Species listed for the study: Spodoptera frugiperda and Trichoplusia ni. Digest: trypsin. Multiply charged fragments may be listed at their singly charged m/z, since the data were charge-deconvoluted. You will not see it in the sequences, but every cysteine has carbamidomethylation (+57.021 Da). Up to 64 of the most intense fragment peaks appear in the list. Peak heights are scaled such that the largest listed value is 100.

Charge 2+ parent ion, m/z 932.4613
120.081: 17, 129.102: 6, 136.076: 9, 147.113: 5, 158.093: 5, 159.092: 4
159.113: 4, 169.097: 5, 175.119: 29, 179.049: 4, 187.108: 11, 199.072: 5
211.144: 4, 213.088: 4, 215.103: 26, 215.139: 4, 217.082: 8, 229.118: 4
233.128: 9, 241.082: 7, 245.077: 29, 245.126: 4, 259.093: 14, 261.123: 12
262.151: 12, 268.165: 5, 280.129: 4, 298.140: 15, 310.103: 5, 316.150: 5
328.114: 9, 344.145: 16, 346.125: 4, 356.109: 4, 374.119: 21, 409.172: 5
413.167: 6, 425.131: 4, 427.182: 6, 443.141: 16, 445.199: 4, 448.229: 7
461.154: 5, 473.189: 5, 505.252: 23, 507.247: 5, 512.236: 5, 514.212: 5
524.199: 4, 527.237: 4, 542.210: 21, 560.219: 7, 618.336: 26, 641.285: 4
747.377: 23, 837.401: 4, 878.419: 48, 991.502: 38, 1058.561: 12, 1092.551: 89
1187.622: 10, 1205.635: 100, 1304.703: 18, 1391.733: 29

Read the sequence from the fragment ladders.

The precursor m/z of 932.4613 at charge 2+ translates to a neutral mass of 1862.908 Da.

Here is the y series, read from the C-terminus and starting from water plus a proton (19.018):
y1 175.119: +156.101 = R
y2 262.151: +87.032 = S
y3 448.229: +186.078 = W
y4 505.252: +57.023 = G
y5 618.336: +113.084 = L/I
y6 747.377: +129.041 = E
y7 878.419: +131.042 = M
y8 991.502: +113.083 = L/I
y9 1092.551: +101.049 = T
y10 1205.635: +113.084 = L/I
y11 1304.703: +99.068 = V
y12 1391.733: +87.030 = S
From the last y ion to the intact peptide (MH+): 472.18 = residues not identified by this step

In the b series, reading runs from the N-terminus and begins at a proton (1.007):
b2 215.103: +214.096 = a gap that may be D + V (this step gives no order)
b3 344.145: +129.042 = E
b4 473.189: +129.044 = E
b5 560.219: +87.030 = S

What the steps support is <214.096>EESVLTLMELGWSR; they leave the rest open. Leu and Ile weigh the same, so both are written L.

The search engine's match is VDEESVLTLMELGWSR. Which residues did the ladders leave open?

VD accounts for the 214.096 gap (calc. 214.095).
Peptide mass: 1862.908 Da (calculated).

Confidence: firm, 99%
Annotated peaks: y1-NH3 158.093, W immonium 159.092, y1 175.119, a2 187.108, int ES-H2O 199.072, b2 215.103, int LT 215.139, int ES 217.082, int EE-H2O 241.082, int DE 245.077, y2-NH3 245.126, int EE 259.093, y2 262.151, a3 316.150, int EES-H2O 328.114, b3 344.145, int EES 346.125, int DEE-H2O 356.109, int DEE 374.119, y3 448.229, int DEES 461.154, b4 473.189, y4 505.252, b5-H2O 542.210, b5 560.219, y5 618.336, y6 747.377, y7 878.419, y8 991.502, y9 1092.551, y10-H2O 1187.622, y10 1205.635, y11 1304.703, y12 1391.733